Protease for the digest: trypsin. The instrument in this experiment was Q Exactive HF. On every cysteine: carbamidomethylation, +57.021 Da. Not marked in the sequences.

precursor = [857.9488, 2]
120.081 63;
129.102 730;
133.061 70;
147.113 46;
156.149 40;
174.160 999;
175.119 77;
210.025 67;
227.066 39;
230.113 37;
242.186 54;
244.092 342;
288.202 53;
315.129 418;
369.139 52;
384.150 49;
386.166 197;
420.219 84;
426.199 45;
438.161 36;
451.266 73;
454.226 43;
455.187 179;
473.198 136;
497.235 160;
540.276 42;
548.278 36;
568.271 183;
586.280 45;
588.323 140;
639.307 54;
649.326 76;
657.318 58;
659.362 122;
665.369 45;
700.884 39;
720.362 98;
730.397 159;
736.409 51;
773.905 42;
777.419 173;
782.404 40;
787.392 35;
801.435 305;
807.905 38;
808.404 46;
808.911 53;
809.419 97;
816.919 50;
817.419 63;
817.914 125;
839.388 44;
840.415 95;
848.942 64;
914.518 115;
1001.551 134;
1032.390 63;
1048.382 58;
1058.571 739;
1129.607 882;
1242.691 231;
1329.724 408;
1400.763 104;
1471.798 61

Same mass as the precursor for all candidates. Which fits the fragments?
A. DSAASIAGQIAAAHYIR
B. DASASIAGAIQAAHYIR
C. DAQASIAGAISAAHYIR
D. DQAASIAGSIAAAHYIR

Option: D; peptide: DQAASIAGSIAAAHYIR. For the b and y ions, the match counts are 8 for A, 6 for B, 20 for C and 24 for D.

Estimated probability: 99%
Peak identities:
* 175.119 = y(1)
* 288.202 = y(2)
* 451.266 = y(3)
* 588.323 = y(4)
* 659.362 = y(5)
* 730.397 = y(6)
* 801.435 = y(7)
* 914.518 = y(8)
* 1001.551 = y(9)
* 1058.571 = y(10)
* 1129.607 = y(11)
* 1242.691 = y(12)
* 1329.724 = y(13)
* 665.369 = y(13)^2
* 1400.763 = y(14)
* 700.884 = y(14)^2
* 1471.798 = y(15)
* 736.409 = y(15)^2
* 244.092 = b(2)
* 315.129 = b(3)
* 386.166 = b(4)
* 473.198 = b(5)
* 586.280 = b(6)
* 657.318 = b(7)
* 227.066 = b(2)-17
* 369.139 = b(4)-17
* 455.187 = b(5)-18
* 568.271 = b(6)-18
* 639.307 = b(7)-18
* 848.942 = precursor-18^2
* 230.113 = int. AAS